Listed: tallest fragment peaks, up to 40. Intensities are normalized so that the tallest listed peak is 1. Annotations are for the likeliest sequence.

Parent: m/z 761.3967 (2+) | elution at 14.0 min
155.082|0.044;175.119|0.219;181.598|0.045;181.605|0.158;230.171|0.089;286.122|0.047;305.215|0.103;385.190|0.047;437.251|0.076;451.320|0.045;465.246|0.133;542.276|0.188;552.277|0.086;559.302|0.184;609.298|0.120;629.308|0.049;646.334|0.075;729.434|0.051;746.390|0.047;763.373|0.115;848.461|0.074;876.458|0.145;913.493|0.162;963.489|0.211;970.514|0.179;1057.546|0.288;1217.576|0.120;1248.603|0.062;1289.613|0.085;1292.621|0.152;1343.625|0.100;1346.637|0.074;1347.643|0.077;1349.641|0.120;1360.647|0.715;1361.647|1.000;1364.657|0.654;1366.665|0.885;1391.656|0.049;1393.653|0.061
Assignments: 175.119 [y1 +R]; 559.302 [y5]; 646.334 [y6 +S]; 913.493 [y9 +PGL]; 970.514 [y10 +G]; 1057.546 [y11 +S]; 465.246 [b1 +[TMTpro]-C[Carbamidomethyl]]; 552.277 [b2 +S]; 609.298 [b3 +G]; 763.373 [b5 +PG]; 876.458 [b6 +L]; 963.489 [b7 +S]; 1248.603 [b10 +PGM]; 542.276 [y5-NH3]; 629.308 [y6-NH3]; 437.251 [a1]; 848.461 [a6]; 286.122 [PGM internal]; 385.190 [PGMV internal]; 305.215 [tag ion]
Candidates, best first:
1) [TMTpro]-C[Carbamidomethyl]SGPGLSPGMVR, 99%
Intensity explained: 36%
Backbone bonds with an ion: 8 of 11
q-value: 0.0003
Protein: Filamin-A (Flna, Q8BTM8)
Protein positions: 1453-1464
Measured neutral mass: 1520.779 Da
Residues the ladder does not order: P4-G5, P8-M10

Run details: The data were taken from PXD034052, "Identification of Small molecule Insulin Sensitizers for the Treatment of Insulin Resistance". The sample was prepared from Mus musculus. Conditions of this sample: multiplex: pooled TMTpro-16plex channels of mixed experimental conditions. Digestion enzyme: trypsin. Recorded with HCD fragmentation (instrument: Orbitrap Eclipse).